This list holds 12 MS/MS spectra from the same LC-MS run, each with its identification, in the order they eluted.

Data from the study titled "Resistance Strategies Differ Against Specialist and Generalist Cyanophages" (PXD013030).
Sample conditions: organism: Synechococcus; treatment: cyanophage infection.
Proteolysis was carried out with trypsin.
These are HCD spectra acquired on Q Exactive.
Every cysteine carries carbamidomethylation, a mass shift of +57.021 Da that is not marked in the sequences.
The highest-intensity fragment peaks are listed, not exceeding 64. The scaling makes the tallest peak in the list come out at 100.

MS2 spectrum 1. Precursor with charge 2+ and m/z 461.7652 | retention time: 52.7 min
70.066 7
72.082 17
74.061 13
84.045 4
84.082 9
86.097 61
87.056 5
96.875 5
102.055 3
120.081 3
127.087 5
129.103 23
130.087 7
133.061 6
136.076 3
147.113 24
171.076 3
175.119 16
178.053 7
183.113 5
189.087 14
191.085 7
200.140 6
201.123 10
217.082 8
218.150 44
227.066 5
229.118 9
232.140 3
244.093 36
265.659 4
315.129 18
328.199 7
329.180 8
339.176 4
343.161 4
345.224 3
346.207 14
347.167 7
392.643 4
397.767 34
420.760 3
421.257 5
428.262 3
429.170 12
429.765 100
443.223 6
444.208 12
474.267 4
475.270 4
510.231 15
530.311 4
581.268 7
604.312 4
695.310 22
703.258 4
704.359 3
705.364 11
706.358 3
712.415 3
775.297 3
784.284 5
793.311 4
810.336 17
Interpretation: RILM(ox)M(ox)VK (prob. 0.90)
Precursor error: +2.0 ppm; Matched intensity: 35%; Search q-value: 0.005; Measured neutral mass: 921.516 Da; Order not fixed by the main ion series: R1-M4
What each peak is:
429.765,prec-CH4SO²⁺
86.097,imm L/I
147.113,y1
129.103,y1-H2O
72.082,imm V
84.082,imm K-NH3
130.087,y1-NH3
530.311,b4
339.176,b5²⁺
265.659,b4²⁺
712.415,b6-CH4SO

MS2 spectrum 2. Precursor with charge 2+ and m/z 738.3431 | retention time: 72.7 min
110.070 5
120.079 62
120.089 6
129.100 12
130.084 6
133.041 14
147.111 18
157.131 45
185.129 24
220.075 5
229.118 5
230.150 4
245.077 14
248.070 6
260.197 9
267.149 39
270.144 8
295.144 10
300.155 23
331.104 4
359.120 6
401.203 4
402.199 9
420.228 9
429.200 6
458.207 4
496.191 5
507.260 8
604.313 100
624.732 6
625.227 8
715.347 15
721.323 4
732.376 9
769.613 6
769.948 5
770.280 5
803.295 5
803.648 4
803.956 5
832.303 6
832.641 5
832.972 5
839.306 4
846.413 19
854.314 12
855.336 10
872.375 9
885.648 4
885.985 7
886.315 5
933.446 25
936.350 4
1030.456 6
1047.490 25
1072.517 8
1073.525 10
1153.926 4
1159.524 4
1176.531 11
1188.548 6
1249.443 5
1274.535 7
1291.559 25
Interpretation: ALDENSNQPSCLK (prob. 0.99)
Precursor error: -0.4 ppm; Matched intensity: 58%; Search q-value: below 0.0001; Measured neutral mass: 1474.672 Da; Order not fixed by the main ion series: A1-L2
What each peak is:
604.313,y5
157.131,a2
933.446,y8
1047.490,y9
1291.559,y11
185.129,b2
300.155,b3
846.413,y7
147.111,y1
715.347,y6-NH3
245.077,internal-DE
1176.531,y10
420.228,y3
260.197,y2
732.376,y6
872.375,b8
507.260,y4
1274.535,y11-NH3
359.120,internal-DEN
130.084,y1-NH3
1030.456,y9-NH3
248.070,internal-SC
429.200,b4
229.118,internal-LD
220.075,internal-SC-CO
401.203,a4
458.207,internal-PSCL

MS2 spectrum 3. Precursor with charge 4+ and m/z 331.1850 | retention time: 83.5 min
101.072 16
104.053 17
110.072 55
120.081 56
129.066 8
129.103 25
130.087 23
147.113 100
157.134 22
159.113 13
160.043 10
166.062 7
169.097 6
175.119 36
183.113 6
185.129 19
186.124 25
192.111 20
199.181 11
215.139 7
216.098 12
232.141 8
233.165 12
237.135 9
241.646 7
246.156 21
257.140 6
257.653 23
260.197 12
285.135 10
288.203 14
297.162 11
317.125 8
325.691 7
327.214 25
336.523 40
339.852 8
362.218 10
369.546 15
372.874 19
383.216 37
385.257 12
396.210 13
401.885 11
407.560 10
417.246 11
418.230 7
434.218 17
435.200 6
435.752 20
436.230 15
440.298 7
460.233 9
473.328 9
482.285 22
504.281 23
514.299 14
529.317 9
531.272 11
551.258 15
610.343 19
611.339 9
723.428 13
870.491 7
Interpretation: TNVHFLQVHAR (prob. 0.99)
Precursor error: +4.4 ppm; Matched intensity: 47%; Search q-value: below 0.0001; Measured neutral mass: 1320.711 Da; Order not fixed by the main ion series: none
What each peak is:
120.081,imm F
110.072,imm H
336.523,y8³⁺
383.216,y3
175.119,y1
504.281,y8²⁺
482.285,y4
246.156,y2
435.752,y7²⁺
192.111,y3²⁺
610.343,y5
434.218,b4-H2O
101.072,imm Q
369.546,y9³⁺
436.230,internal-QVHA
723.428,y6
216.098,b2
297.162,y5-NH3²⁺
362.218,y6²⁺
285.135,internal-HF
407.560,y10³⁺
237.135,internal-VH
870.491,y7
241.646,y4²⁺
257.140,internal-HF-CO
435.200,b4-NH3

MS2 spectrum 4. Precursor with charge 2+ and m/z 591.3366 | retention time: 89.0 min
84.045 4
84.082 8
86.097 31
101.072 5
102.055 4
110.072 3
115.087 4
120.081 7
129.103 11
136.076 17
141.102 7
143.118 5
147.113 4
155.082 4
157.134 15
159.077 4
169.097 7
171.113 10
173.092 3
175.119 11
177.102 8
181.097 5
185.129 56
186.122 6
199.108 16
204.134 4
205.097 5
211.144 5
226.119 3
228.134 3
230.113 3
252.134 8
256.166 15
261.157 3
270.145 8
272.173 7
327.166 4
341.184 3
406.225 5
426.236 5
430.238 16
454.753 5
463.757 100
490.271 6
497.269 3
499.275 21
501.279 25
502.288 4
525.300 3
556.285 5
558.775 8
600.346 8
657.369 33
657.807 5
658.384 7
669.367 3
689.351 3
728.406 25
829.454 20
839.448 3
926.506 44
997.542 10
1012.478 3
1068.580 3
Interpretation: LAAPTAGVAGTPR (prob. 0.99)
Precursor error: +1.9 ppm; Matched intensity: 80%; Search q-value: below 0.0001; Measured neutral mass: 1180.659 Da; Order not fixed by the main ion series: G10-T11
What each peak is:
463.757,y10²⁺
185.129,b2
926.506,y10
657.369,y7
86.097,imm L/I
501.279,y5
728.406,y8
499.275,y11²⁺
829.454,y9
430.238,y4
199.108,internal-PT
256.166,b3
157.134,a2
175.119,y1
171.113,internal-VA
997.542,y11
252.134,internal-APT-H2O
600.346,y6
270.145,internal-APT
141.102,internal-AP-CO
272.173,y2
169.097,internal-AP
490.271,y11-H2O²⁺
406.225,y9-H2O²⁺
454.753,y10-H2O²⁺
181.097,internal-PT-H2O
426.236,internal-PTAGV
143.118,internal-VA-CO
155.082,internal-TA-H2O
159.077,internal-GT
327.166,internal-PTAG
497.269,internal-PTAGVA
173.092,internal-TA
341.184,internal-AAPT
1068.580,y12
230.113,internal-TAG
228.134,internal-AGV
525.300,b6

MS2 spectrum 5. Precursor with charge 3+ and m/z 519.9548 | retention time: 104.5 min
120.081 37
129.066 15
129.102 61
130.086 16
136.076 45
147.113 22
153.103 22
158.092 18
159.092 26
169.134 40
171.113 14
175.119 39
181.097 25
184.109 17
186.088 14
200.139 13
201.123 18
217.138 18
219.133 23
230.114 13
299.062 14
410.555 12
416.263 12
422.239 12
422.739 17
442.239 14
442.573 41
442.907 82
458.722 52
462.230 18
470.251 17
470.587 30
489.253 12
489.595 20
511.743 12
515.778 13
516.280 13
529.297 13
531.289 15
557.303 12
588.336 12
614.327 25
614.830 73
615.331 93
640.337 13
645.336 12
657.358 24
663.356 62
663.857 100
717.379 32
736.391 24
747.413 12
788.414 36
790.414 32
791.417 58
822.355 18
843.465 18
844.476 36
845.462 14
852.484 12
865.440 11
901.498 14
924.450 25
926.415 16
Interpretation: AKTEVQIAEQEAIK (prob. 0.90)
Precursor error: +1.0 ppm; Matched intensity: 14%; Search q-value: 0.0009; Measured neutral mass: 1556.843 Da; Order not fixed by the main ion series: A1-K2, T3-V5, Q10-I13
What each peak is:
129.102,y1-H2O
788.414,y7
717.379,y6
657.358,b6
147.113,y1
130.086,y1-NH3
901.498,y8
529.297,b5
200.139,b2
588.336,y5

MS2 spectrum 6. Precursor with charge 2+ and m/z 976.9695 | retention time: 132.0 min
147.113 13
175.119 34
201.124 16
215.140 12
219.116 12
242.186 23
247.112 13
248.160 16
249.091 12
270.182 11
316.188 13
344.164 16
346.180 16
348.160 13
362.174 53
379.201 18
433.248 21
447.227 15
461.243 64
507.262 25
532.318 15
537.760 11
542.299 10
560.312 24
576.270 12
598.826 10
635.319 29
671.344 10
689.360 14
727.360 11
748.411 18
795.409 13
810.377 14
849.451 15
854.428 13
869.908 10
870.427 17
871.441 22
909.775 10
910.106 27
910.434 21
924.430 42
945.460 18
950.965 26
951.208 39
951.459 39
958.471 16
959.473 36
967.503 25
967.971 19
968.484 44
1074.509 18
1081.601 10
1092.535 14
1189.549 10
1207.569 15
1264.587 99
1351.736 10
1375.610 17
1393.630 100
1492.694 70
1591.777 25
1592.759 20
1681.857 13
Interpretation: LTM(ox)VVEGDDQTLQQMTK (prob. 0.99)
Precursor error: +0.7 ppm; Matched intensity: 58%; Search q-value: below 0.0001; Measured neutral mass: 1951.924 Da; Order not fixed by the main ion series: L1-T2, D9-Q10
What each peak is:
1393.630,y12
1264.587,y11
1492.694,y13
461.243,b4
362.174,b3
635.319,y5
507.262,y4
1591.777,y14
560.312,b5
433.248,a4
967.971,prec-H2O²⁺
379.201,y3
748.411,y6
1375.610,y12-H2O
344.164,b3-H2O
248.160,y2
346.180,internal-M(ox)VV
532.318,a5
849.451,y7
447.227,internal-TM(ox)VV
1207.569,y10
1092.535,y9
689.360,b6
247.112,internal-M(ox)V
147.113,y1
348.160,internal-TM(ox)V
219.116,internal-M(ox)V-CO
249.091,internal-TM(ox)
215.140,b2
537.760,y9-H2O²⁺
542.299,b5-H2O
671.344,b6-H2O
1189.549,y10-H2O
869.908,y15²⁺

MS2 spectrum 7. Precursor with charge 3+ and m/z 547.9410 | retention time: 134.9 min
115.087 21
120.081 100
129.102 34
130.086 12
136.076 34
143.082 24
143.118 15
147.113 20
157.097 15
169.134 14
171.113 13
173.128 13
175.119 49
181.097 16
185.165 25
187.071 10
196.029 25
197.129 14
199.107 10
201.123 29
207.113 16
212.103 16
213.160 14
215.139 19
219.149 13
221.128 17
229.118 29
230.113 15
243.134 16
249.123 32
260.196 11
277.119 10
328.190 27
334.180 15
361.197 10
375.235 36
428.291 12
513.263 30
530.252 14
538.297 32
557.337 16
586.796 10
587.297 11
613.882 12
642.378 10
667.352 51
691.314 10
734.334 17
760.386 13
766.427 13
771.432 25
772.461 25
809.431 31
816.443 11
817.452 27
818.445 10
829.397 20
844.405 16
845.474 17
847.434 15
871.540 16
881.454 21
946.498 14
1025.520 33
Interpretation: AAEPTFPVAVEMHSR (prob. 0.90)
Precursor error: +1.9 ppm; Matched intensity: 24%; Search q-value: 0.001; Measured neutral mass: 1640.801 Da; Order not fixed by the main ion series: E3-T5, P7-V8, A9-E11, M12-S14
What each peak is:
120.081,imm F
175.119,y1
1025.520,y9
513.263,y9²⁺
143.082,b2
115.087,a2
829.397,y7
530.252,y4
587.297,y10²⁺ isotope
586.796,y10²⁺

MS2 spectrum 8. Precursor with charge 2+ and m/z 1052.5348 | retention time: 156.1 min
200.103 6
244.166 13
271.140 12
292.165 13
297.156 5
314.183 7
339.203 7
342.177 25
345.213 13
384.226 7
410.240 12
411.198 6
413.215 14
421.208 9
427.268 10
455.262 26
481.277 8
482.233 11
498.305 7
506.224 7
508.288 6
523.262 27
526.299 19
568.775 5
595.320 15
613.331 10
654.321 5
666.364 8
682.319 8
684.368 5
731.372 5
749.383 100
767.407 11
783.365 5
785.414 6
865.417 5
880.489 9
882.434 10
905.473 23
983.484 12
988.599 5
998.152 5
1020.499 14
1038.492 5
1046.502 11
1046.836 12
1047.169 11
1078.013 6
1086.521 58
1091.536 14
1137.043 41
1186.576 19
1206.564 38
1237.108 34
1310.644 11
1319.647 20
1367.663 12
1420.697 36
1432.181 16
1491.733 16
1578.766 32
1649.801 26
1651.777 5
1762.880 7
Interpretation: GAAAALASATIDADGVPSGYTPK (prob. 0.99)
Precursor error: +3.2 ppm; Matched intensity: 57%; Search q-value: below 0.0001; Measured neutral mass: 2103.055 Da; Order not fixed by the main ion series: G1-A3, G15-V16, P17-Y20, P22-K23
What each peak is:
749.383,y7
1206.564,y12
1420.697,y14
1578.766,y16
1649.801,y17
455.262,b6
342.177,b5
905.473,y9
1319.647,y13
526.299,b7
1491.733,y15
595.320,b8-H2O
1091.536,y11
1020.499,y10
345.213,y3
244.166,y2
271.140,b4
767.407,b10-H2O
427.268,a6
613.331,b8
880.489,b11-H2O
666.364,b9-H2O
498.305,a7
1762.880,y18
506.224,internal-PSGYT
314.183,a5
508.288,b7-H2O
785.414,b10
200.103,b3
684.368,b9
731.372,y7-H2O

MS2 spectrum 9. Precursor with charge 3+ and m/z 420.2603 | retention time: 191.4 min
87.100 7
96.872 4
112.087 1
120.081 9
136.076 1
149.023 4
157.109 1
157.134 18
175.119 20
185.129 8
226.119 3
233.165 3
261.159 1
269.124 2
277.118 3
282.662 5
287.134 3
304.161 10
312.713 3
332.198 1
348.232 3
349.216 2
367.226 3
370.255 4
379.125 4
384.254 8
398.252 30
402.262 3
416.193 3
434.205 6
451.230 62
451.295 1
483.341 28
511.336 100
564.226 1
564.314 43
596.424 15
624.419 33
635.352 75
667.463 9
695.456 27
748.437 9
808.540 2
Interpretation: RLGALIALFER (prob. 0.99)
Precursor error: +2.6 ppm; Matched intensity: 93%; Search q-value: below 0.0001; Measured neutral mass: 1257.759 Da; Order not fixed by the main ion series: R1-A4
What each peak is:
511.336,b5
635.352,y5
451.230,y3
564.314,y4
624.419,b6
398.252,b4
483.341,a5
695.456,b7
175.119,y1
157.134,internal-AL-CO
596.424,a6
304.161,y2
120.081,imm F
748.437,y6
667.463,a7
185.129,internal-AL
434.205,y3-NH3
282.662,y4²⁺
370.255,a4
277.118,internal-FE
287.134,y2-NH3
348.232,b7²⁺
233.165,internal-LF-CO
226.119,y3²⁺
312.713,b6²⁺
808.540,b8
261.159,internal-LF
157.109,y1-H2O
332.198,internal-ALF
112.087,imm R-NH3

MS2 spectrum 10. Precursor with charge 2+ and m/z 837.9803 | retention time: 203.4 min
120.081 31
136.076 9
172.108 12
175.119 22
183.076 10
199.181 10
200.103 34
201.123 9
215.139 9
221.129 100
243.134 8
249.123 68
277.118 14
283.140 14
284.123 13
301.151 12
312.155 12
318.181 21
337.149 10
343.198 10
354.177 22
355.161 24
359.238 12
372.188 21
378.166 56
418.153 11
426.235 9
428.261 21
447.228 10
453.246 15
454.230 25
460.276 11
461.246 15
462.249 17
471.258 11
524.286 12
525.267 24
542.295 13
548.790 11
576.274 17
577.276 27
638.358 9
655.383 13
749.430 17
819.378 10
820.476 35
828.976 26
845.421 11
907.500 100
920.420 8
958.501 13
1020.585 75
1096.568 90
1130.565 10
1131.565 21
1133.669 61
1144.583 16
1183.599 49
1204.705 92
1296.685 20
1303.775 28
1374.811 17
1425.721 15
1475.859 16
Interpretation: QATAVALLSANYLALR (prob. 0.99)
Precursor error: -0.2 ppm; Matched intensity: 52%; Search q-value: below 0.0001; Measured neutral mass: 1673.946 Da; Order not fixed by the main ion series: Q1-A2, N11-L13, A14-L15
What each peak is:
907.500,y8
1204.705,y11
1020.585,y9
1133.669,y10
820.476,y7
200.103,b2
1303.775,y12
828.976,prec-H2O²⁺
454.230,b5-NH3
355.161,b4-NH3
525.267,b6-NH3
354.177,b4-H2O
175.119,y1
372.188,b4
749.430,y6
1374.811,y13
1475.859,y14
453.246,b5-H2O
283.140,b3-H2O
542.295,b6
655.383,b7
284.123,b3-NH3
301.151,b3
172.108,a2
524.286,b6-H2O
359.238,y3
471.258,b5
183.076,b2-NH3
343.198,internal-ATAV
136.076,imm Y
638.358,b7-NH3
201.123,internal-LS

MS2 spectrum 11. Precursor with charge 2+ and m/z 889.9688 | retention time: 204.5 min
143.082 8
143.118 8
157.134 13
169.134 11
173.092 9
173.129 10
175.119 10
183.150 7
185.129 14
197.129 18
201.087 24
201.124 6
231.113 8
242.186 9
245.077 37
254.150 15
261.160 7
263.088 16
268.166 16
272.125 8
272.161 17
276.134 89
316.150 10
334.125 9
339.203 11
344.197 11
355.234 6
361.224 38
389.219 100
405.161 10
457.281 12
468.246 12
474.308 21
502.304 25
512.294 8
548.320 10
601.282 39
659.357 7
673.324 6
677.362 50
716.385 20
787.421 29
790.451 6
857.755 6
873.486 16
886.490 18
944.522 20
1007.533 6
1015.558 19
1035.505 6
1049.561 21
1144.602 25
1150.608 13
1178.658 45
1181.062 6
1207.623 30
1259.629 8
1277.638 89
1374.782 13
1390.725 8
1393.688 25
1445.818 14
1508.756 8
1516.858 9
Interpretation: GAFLIPLSHLEPVAAED (prob. 0.90)
Precursor error: -1.1 ppm; Matched intensity: 64%; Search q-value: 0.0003; Measured neutral mass: 1777.923 Da; Order not fixed by the main ion series: G1-F3, P6-E11, P12-V13, E16-D17
What each peak is:
389.219,b4
276.134,b3
1277.638,y12
677.362,internal-PLSHLE
1178.658,b11
601.282,y6
361.224,a4
245.077,y2-H2O
502.304,b5
201.087,internal-AE
474.308,a5
197.129,internal-PV
263.088,y2
268.166,internal-PVA
1445.818,b14
1374.782,b13
468.246,internal-PVAAE
169.134,internal-PV-CO
339.203,internal-PVAA
548.320,internal-PLSHL
405.161,y4
173.129,internal-LS-CO
173.092,internal-AE-CO
1516.858,b15
334.125,y3
1259.629,y12-H2O
272.125,internal-AAE
1390.725,y13
143.082,internal-AA
261.160,internal-FL
201.124,internal-LS

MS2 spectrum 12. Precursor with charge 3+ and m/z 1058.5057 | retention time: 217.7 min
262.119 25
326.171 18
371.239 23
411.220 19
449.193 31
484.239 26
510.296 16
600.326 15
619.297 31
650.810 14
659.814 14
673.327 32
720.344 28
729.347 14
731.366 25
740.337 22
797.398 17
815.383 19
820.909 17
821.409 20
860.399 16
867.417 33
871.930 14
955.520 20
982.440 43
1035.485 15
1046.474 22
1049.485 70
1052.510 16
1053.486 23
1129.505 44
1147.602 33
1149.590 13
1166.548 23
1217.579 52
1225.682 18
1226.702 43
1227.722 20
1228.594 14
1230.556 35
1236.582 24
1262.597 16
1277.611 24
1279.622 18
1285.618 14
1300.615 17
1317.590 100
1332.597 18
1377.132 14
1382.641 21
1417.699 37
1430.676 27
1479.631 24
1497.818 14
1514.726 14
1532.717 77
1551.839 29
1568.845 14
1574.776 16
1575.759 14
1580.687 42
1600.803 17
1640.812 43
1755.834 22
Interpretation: APLEVDDPTDLLTNVTGGSTMWMSHGDSVK (prob. 0.90)
Precursor error: +8.2 ppm; Matched intensity: 21%; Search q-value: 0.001; Measured neutral mass: 3172.495 Da; Order not fixed by the main ion series: A1-E4, P8-D10, T13-V15, G17-M21, S24-K30
What each peak is:
1217.579,y23²⁺
1580.687,y15
1479.631,y14
1053.486,b10
1166.548,b11
740.337,b7
1046.474,y9
411.220,b4
1279.622,b12
1332.597,y25²⁺
510.296,b5
1052.510,prec-H2O³⁺
860.399,y8
729.347,y7
1575.759,b15-H2O
Another precursor seems to contribute: RPCFAVSGSSPATVDPLLSTFDFTGICNR, charge 3, m/z 1058.18; its peaks: y3 449.193, y5 619.297, y6 720.344, b6 731.366, y7 867.417, y8 982.440, b10 1049.485, y9 1129.505, y10 1230.556, y11 1317.590, y12 1430.676, b15 1532.717, y14 1640.812, y15 1755.834